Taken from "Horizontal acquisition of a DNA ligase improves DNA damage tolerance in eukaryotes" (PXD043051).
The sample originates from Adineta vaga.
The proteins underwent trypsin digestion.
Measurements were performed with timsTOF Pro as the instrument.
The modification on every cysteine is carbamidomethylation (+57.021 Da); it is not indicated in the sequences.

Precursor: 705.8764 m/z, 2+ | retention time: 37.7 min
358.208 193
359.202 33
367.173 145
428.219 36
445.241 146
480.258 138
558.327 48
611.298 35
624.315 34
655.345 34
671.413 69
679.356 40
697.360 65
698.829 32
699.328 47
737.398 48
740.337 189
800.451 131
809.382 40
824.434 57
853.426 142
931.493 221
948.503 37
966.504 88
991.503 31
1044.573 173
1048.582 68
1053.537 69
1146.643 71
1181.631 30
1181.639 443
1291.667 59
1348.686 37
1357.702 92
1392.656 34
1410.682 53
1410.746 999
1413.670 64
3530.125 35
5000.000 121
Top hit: TQHIMEIISPNK - toss-up, 60%; or TQHMIEIISPNK - long shot, 15%
The order of two neighbouring residues is in doubt.
Labelled peaks for the first candidate:
358.208 193 y3
359.202 33 n/a
367.173 145 b3
428.219 36 y4-NH3
445.241 146 y4
480.258 138 b4
558.327 48 y5
611.298 35 b5
624.315 34 b11-NH3++
655.345 34 y11++
671.413 69 y6
679.356 40 n/a
697.360 65 prec-NH3++
698.829 32 n/a
699.328 47 n/a
737.398 48 n/a
740.337 189 b6
800.451 131 y7
809.382 40 n/a
824.434 57 n/a
853.426 142 b7
931.493 221 y8
948.503 37 b8-H2O
966.504 88 b8
991.503 31 n/a
1044.573 173 y9
1048.582 68 n/a
1053.537 69 b9
1146.643 71 n/a
1181.631 30 y10
1181.639 443 n/a
1291.667 59 y11-H2O
1348.686 37 n/a
1357.702 92 n/a
1392.656 34 n/a
1410.682 53 n/a
1410.746 999 prec
1413.670 64 n/a
3530.125 35 n/a
5000.000 121 n/a